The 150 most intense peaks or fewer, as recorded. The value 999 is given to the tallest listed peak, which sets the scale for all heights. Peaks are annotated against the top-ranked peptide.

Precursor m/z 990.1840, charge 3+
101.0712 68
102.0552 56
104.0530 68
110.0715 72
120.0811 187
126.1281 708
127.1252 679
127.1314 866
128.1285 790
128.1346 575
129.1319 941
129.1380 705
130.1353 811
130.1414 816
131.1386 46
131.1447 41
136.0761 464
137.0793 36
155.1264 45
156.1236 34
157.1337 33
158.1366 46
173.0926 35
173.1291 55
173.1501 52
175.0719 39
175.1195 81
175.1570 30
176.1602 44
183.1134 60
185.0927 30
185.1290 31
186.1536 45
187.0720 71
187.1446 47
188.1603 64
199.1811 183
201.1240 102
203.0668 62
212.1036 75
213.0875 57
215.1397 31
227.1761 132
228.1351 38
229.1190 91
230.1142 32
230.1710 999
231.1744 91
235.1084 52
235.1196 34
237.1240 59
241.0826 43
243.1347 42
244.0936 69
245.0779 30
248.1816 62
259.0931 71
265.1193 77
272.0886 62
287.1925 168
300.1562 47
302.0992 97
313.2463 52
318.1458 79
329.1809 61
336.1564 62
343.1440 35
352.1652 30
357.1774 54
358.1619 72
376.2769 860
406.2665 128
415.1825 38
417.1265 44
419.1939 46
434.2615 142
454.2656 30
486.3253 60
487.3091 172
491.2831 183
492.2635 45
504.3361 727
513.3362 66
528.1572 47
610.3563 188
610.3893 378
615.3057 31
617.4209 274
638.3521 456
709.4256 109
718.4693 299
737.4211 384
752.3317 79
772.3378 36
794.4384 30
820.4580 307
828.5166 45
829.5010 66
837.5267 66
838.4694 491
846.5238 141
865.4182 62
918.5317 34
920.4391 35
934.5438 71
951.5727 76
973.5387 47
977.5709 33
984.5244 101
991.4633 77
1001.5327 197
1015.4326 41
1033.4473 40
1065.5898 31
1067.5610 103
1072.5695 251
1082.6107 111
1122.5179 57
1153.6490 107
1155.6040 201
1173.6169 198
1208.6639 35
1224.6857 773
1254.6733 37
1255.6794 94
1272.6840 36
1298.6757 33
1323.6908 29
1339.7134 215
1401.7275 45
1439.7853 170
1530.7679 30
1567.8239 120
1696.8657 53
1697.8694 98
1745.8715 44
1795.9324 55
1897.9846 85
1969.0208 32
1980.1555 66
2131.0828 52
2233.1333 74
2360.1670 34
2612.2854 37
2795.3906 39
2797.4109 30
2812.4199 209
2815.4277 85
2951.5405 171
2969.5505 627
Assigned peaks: 376.28 y1 +K[TMT6plex], 513.34 y2 +H, 610.39 y3 +P, 837.53 y5 +AR, 951.57 y6 +N, 1082.61 y7 +M, 1153.65 y8 +A, 1224.69 y9 +A, 1339.71 y10 +D, 1567.82 y12 +EV, 1696.87 y13 +E, 1795.93 y14 +V, 2131.08 y17 +YAT, 287.19 b1 +[TMT6plex]-G, 434.26 b2 +F, 491.28 b3 +G, 638.35 b4 +F, 737.42 b5 +V, 838.47 b6 +T, 1001.53 b7 +Y, 1072.57 b8 +A, 1173.62 b9 +T, 1272.68 b10 +V, 1401.73 b11 +E, 1530.77 b12 +E, 934.54 y6-NH3, 1065.59 y7-NH3, 820.46 b6-H2O, 1155.60 b9-H2O, 1254.67 b10-H2O, 406.27 a2, 610.36 a4, 709.43 a5, 973.54 a7, 173.09 int. AT, 173.13 int. VT-CO, 183.11 int. VT-H2O, 187.07 int. DA, 201.12 int. VT, 229.12 int. VE, 235.11 int. YA, 235.12 int. PH, 237.12 int. TY-CO, 241.08 int. EE-H2O, 259.09 int. EE, 265.12 int. TY, 318.15 int. TYA-H2O, 336.16 int. TYA, 352.17 int. FGF, 357.18 int. VDAA, 358.16 int. VEE, 415.18 int. EVDA, 102.06 immonium E, 104.05 immonium M, 110.07 immonium H, 120.08 immonium F, 136.08 immonium Y, 230.17 whole tag, 126.13 reporter ion, 127.13 reporter ion, 127.13 reporter ion, 128.13 reporter ion, 128.13 reporter ion, 129.13 reporter ion, 129.14 reporter ion, 130.14 reporter ion, 130.14 reporter ion, 131.14 reporter ion, 131.14 reporter ion, 137.08 immonium Y isotope, 231.17 whole tag isotope, 1697.87 y13 isotope
Best hit: [TMT6plex]-GFGFVTYATVEEVDAAMNARPHK[TMT6plex] - near certain, 99%
Calculated mass: 2967.5319 Da | Precursor mass error: -0.6 ppm | Measured neutral mass: 2967.530 Da

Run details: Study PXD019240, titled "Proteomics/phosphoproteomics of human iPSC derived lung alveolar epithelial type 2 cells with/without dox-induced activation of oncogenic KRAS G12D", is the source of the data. The sample originates from Homo sapiens. The sample: strain: iPSC line with NKX2-1 GFP and SFTPC tdTomato reporters; material: iPSC-derived alveolar epithelial type 2 cells; genotype: doxycycline-inducible KRAS G12D in AAVS1; extract: whole proteome; tmt mix: doxycycline vs vehicle. Digestion: trypsin. Acquisition instrument: Q Exactive HF-X. Fragment peaks have been charge-reduced to 1+ wherever their charge could be determined.